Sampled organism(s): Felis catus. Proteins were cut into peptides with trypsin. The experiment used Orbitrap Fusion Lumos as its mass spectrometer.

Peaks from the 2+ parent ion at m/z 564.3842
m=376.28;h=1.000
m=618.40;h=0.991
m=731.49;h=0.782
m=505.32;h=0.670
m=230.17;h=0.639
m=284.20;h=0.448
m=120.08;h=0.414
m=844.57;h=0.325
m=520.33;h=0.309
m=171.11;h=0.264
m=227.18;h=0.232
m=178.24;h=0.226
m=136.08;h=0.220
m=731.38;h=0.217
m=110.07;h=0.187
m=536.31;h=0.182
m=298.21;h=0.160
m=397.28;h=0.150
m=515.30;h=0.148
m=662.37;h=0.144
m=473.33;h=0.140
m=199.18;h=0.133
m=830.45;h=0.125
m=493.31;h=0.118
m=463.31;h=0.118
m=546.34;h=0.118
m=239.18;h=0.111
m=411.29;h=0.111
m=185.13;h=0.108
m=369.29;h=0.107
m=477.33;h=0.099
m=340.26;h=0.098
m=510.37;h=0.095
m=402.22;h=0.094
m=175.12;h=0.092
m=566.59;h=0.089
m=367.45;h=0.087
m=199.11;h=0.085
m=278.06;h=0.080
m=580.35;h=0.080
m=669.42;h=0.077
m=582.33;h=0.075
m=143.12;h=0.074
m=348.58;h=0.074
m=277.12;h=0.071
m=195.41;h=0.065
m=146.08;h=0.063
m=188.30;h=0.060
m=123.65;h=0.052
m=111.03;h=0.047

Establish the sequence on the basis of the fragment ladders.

A precursor at m/z 564.3842 with charge 2+ means a neutral mass of 1126.754 Da.

y series read C-terminus first; origin at water plus a proton (19.018):
y1 376.28: +357.26 = K(+229.16)
y2 505.32: +129.04 = E
y3 618.40: +113.08 = L/I
y4 731.49: +113.09 = L/I
y5 844.57: +113.08 = L/I
Remainder from the last y ion to MH+: 283.19 = an open gap

b series, reading in from the N-terminus, initial value a proton (1.007):
b2 171.11: +170.10 = perhaps A + V, or G + L/I (order unknown)
b3 284.20: +113.09 = L/I
b4 397.28: +113.08 = L/I
b5 510.37: +113.09 = L/I
From the last b ion up to MH+ less water: 599.38 = an open gap

These singly charged ions give only part of the sequence: [gap 170.10]LLLLEK(+229.16). I and L are not distinguished.

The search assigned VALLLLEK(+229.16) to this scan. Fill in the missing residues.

170.10 = VA (calculated 170.106)
Total: 1126.753 Da calculated, 1126.754 Da from the precursor.

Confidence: almost certain, 99%
Fragment annotation:
| m/z | ion |
|---|---|
| 376.28 | y1+ |
| 505.32 | y2+ |
| 618.40 | y3+ |
| 731.49 | y4+ |
| 844.57 | y5+ |
| 171.11 | b2+ |
| 284.20 | b3+ |
| 397.28 | b4+ |
| 510.37 | b5+ |
| 143.12 | a2+ |
| 369.29 | a4+ |
| 185.13 | internal AL |
| 199.18 | internal LL-CO |
| 227.18 | internal LL |
| 298.21 | internal ALL |
| 340.26 | internal LLL |
| 411.29 | internal ALLL |
| 230.17 | intact tag |